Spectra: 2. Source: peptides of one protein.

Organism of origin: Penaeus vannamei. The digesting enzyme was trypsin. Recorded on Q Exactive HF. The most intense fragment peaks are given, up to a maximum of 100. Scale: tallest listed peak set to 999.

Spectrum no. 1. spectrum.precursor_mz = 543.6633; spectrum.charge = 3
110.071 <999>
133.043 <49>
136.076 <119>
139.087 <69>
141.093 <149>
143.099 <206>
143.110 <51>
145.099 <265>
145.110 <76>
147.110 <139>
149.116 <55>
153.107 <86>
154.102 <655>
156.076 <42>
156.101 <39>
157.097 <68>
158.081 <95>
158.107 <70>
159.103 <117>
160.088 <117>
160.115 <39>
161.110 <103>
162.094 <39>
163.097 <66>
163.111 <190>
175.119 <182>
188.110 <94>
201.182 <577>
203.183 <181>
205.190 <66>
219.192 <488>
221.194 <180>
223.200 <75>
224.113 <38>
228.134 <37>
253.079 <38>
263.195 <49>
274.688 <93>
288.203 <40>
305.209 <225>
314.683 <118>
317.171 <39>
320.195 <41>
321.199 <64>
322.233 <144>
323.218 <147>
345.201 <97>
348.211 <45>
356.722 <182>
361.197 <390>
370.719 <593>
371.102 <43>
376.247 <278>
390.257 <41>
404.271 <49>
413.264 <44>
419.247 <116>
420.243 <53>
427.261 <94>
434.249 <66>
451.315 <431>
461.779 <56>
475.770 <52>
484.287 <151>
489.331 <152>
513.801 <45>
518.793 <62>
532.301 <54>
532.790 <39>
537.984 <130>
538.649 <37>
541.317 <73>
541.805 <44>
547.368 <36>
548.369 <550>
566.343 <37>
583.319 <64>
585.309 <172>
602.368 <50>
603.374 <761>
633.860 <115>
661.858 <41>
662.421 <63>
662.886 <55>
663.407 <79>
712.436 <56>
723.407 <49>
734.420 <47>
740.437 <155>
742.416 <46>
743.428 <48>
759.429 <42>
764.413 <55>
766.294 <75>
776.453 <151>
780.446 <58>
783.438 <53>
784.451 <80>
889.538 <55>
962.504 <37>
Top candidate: (+304.21)-AINHLNNPK(+304.21), very high
Fragment assignments: Imm-H = 110.071 | y2++ = 274.688 | cleaved tag = 305.209 | b4++ = 370.719 | b1 = 376.247 | b5++ = 427.261 | y1 = 451.315 | b6-NH3++ = 475.770 | b6++ = 484.287 | b2 = 489.331 | y6++ = 513.801 | b7-H2O++ = 532.301 | b7-NH3++ = 532.790 | p-NH3+++ = 537.984 | y2 = 548.369 | b3 = 603.374 | a4 = 712.436 | b4-NH3 = 723.407 | b4 = 740.437 | y4-NH3 = 759.429 | y4 = 776.453 | y5 = 889.538

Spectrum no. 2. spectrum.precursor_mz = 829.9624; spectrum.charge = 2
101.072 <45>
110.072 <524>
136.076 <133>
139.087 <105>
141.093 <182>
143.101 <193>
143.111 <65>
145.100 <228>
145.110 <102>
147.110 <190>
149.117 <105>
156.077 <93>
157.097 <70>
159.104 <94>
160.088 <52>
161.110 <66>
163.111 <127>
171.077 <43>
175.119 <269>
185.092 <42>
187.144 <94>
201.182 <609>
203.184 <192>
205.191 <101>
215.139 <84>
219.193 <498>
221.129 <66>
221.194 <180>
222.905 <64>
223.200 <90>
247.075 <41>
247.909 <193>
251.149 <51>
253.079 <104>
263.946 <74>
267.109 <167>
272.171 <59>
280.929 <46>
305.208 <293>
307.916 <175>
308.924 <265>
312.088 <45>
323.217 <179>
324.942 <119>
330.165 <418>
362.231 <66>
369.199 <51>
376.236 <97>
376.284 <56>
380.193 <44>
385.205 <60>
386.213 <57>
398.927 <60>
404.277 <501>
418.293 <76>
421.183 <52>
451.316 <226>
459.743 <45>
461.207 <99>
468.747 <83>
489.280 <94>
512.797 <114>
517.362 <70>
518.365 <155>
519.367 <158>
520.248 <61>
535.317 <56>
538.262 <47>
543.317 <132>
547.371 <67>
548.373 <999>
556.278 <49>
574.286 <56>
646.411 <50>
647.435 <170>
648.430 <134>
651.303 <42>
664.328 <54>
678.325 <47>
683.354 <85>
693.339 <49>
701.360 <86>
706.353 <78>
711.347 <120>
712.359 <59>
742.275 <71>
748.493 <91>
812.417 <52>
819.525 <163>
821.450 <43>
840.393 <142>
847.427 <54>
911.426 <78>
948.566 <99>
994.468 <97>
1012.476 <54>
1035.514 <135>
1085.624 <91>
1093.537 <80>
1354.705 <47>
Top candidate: TLDMLHEATVPK(+304.21), very high
Fragment assignments: Imm-H = 110.072 | a2 = 187.144 | b2 = 215.139 | b3 = 330.165 | internal-LHE = 380.193 | y1 = 451.316 | b4 = 461.207 | y7++ = 543.317 | y2 = 548.373 | b10++ = 556.278 | b5 = 574.286 | y3 = 647.435 | a6 = 683.354 | b6-H2O = 693.339 | b6 = 711.347 | y4 = 748.493 | y5 = 819.525 | p-NH3++ = 821.450 | b7 = 840.393 | b8 = 911.426 | y6 = 948.566 | b9-H2O = 994.468 | b9 = 1012.476 | y7 = 1085.624 | b10-H2O = 1093.537

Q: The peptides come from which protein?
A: Translational activator GCN1 (C7M84_016804, A0A423SM26).